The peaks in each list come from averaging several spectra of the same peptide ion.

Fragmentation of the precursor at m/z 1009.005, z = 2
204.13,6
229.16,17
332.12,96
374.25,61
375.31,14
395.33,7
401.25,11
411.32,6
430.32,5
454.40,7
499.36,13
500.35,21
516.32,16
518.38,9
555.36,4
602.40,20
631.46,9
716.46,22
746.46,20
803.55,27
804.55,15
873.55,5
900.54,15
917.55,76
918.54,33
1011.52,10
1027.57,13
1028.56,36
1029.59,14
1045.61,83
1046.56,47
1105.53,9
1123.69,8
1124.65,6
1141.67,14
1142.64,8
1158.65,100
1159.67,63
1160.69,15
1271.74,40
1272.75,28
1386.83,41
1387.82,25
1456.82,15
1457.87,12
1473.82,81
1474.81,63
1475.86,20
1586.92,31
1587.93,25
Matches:
1. AMEVLSDILQNSNLDQAR (prob. 0.99)
Mods: none
Explained intensity: 88%
Residues whose order the peaks leave open: A1-E3, L14-D15, Q16-R18
Peak labels:
204.13,6 <unassigned>
229.16,17 <y(2)-17>
332.12,96 <b(3)>
374.25,61 <y(3)>
375.31,14 <y(3)+i>
395.33,7 <unassigned>
401.25,11 <unassigned>
411.32,6 <unassigned>
430.32,5 <unassigned>
454.40,7 <unassigned>
499.36,13 <unassigned>
500.35,21 <unassigned>
516.32,16 <a(5)>
518.38,9 <unassigned>
555.36,4 <unassigned>
602.40,20 <y(5)>
631.46,9 <b(6)>
716.46,22 <y(6)>
746.46,20 <b(7)>
803.55,27 <y(7)>
804.55,15 <y(7)+i>
873.55,5 <unassigned>
900.54,15 <y(8)-17>
917.55,76 <y(8)>
918.54,33 <y(8)+i>
1011.52,10 <unassigned>
1027.57,13 <y(9)-18>
1028.56,36 <y(9)-17>
1029.59,14 <y(9)-17+i>
1045.61,83 <y(9)>
1046.56,47 <y(9)+i>
1105.53,9 <unassigned>
1123.69,8 <unassigned>
1124.65,6 <unassigned>
1141.67,14 <y(10)-17>
1142.64,8 <y(10)-17+i>
1158.65,100 <y(10)>
1159.67,63 <y(10)+i>
1160.69,15 <unassigned>
1271.74,40 <y(11)>
1272.75,28 <y(11)+i>
1386.83,41 <y(12)>
1387.82,25 <y(12)+i>
1456.82,15 <y(13)-17>
1457.87,12 <y(13)-17+i>
1473.82,81 <y(13)>
1474.81,63 <y(13)+i>
1475.86,20 <unassigned>
1586.92,31 <y(14)>
1587.93,25 <y(14)+i>

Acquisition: Species: Zea mays. The peptide ions were fragmented by HCD. Fragments were measured at unit resolution, so match them within 0.5 m/z.